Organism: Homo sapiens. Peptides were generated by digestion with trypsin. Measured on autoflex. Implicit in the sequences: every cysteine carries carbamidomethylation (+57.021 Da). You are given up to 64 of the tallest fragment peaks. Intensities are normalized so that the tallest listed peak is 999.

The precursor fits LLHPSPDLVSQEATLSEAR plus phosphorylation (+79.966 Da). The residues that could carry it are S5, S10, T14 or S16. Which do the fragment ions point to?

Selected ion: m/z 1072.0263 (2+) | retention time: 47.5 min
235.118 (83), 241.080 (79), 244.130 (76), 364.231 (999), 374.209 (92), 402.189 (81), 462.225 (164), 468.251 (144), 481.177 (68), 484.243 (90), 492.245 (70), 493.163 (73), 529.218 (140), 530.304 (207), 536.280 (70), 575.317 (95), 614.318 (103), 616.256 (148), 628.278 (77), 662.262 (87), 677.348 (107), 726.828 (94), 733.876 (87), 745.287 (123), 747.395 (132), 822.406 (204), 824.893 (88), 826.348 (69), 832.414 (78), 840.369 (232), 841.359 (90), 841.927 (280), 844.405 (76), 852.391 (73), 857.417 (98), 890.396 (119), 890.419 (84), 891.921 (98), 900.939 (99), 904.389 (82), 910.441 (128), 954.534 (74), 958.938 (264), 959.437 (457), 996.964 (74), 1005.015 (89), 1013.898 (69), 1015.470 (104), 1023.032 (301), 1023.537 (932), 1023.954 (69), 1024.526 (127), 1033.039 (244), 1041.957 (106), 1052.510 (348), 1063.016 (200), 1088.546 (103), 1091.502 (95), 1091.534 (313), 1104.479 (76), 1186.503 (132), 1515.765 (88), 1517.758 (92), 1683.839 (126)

b7 at 840.369, b9 at 1052.510 and y10 at 1091.534 can be explained by S5 but not by S10. Judged by b7 at 840.369, b9 at 1052.510 and y10 at 1091.534, the fit is to S5 and not to T14. The signal assigned to b7 at 840.369, b9 at 1052.510 and y10 at 1091.534 is compatible with S5 and not with S16. S5 bears the modification, and the peptide is LLHPS(+79.97)PDLVSQEATLSEAR.

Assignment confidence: 99%
Fragment assignments: 364.231 is b3 | 462.225 is y4 | 530.304 is b5-H3PO4 | 575.317 is y5 | 628.278 is b5 | 747.395 is y7 | 832.414 is b15-H2O++ | 840.369 is b7 | 890.419 is y16++ | 954.534 is b9-H3PO4 | 958.938 is y17++ | 959.437 is y17++ 13C | 1015.470 is y18++ | 1023.032 is parent-H3PO4++ | 1052.510 is b9 | 1063.016 is parent-H2O++ | 1091.534 is y10 | 1515.765 is y14